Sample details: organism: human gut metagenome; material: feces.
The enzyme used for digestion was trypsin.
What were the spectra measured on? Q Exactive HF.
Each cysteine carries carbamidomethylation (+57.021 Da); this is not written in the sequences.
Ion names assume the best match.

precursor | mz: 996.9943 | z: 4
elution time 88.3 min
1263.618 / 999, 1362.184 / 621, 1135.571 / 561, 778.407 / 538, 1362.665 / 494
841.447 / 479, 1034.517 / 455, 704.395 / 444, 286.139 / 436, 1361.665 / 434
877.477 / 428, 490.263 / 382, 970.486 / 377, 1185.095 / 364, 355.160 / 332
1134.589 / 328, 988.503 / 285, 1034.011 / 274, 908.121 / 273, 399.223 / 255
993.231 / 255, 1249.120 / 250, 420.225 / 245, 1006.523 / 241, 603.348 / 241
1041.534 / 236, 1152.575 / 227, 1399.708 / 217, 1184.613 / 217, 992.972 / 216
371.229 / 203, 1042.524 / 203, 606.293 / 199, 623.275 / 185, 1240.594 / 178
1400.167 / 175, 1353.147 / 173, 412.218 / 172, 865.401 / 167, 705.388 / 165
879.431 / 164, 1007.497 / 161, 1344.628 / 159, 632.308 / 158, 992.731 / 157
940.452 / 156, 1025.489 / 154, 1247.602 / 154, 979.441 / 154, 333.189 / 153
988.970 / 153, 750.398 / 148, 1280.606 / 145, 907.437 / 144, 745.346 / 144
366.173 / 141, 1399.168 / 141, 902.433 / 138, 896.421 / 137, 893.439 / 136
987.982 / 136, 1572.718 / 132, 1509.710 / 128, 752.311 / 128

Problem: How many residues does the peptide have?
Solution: It has 35 residues.

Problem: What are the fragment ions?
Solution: 490.26 y4, 603.35 y5 +I, 704.40 y6 +T, 841.45 y7 +H, 970.49 y8 +E, 1041.53 y9 +A, 907.44 y16++, 1034.01 y18++ +PR, 1184.61 y21++ +TTV, 1249.12 y22++ +E, 1361.67 y24++ +PQ, 908.12 y24+++, 286.14 b3 +LDG, 399.22 b4 +L, 778.41 b7 +LEH, 877.48 b8 +V, 1006.52 b9 +E, 1135.57 b10 +E, 1263.62 b11 +Q, 632.31 b11++, 1399.17 b25++, 412.22 y7-H2O++, 1025.49 y18-NH3++, 1240.59 y22-NH3++, 1353.15 y24-NH3++, 988.50 b9-H2O, 371.23 a4, 992.73 prec-NH3++++, 355.16 int(EQP), 1034.52 y18++ isotope

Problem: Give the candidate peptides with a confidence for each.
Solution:
#1 LDGLLEHVEEQPQETTVPRPTPSENFAEHTINTQK [very high]